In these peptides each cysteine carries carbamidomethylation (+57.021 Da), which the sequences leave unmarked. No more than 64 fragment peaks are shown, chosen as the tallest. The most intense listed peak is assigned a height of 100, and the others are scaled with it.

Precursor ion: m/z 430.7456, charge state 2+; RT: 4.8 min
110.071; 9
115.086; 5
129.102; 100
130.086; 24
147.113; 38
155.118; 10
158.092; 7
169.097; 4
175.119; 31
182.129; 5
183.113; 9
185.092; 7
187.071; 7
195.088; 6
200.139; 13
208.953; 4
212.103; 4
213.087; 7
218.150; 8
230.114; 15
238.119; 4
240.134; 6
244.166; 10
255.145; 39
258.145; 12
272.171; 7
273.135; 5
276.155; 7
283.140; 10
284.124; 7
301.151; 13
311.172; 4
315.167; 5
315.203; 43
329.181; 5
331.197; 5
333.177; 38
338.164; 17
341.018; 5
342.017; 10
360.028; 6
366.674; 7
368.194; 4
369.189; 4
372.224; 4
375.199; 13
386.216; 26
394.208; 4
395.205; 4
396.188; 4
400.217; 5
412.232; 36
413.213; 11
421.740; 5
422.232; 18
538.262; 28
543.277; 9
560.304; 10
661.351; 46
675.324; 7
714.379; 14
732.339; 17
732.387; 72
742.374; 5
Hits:
* KATQVGEK, secure, 99%
PTMs: none | Matched intensity: 50% | Bond coverage: 6 of 7 | Protein's organism: Homo sapiens | Neutral mass: 859.477 Da
Annotated peaks: 129.102 [y1-18], 130.086 [y1-17], 147.113 [y1], 182.129 [b2-18], 183.113 [b2-17], 200.139 [b2], 258.145 [y2-18], 276.155 [y2], 283.140 [ATQ-18 internal], 301.151 [ATQ internal], 311.172 [TQV-18 internal], 315.167 [y3-18], 329.181 [TQV internal], 333.177 [y3], 400.217 [ATQV internal], 421.740 [parent-18^2], 422.232 [parent-17^2], 543.277 [y5-17], 560.304 [y5], 661.351 [y6], 714.379 [b7], 732.387 [y7]

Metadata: The sample comes from Homo sapiens. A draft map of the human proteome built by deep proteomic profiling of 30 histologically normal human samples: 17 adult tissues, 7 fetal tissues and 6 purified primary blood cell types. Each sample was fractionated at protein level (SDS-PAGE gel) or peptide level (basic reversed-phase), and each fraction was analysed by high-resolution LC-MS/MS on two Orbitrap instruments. Experimental condition: clinical group: histologically normal; time: adult; material: prostate; extract: basic reversed-phase peptide fractionation; method: basic reversed-phase fractionation, LTQ Orbitrap Elite; fraction: 08. The protease used was trypsin. The fragmentation method was HCD.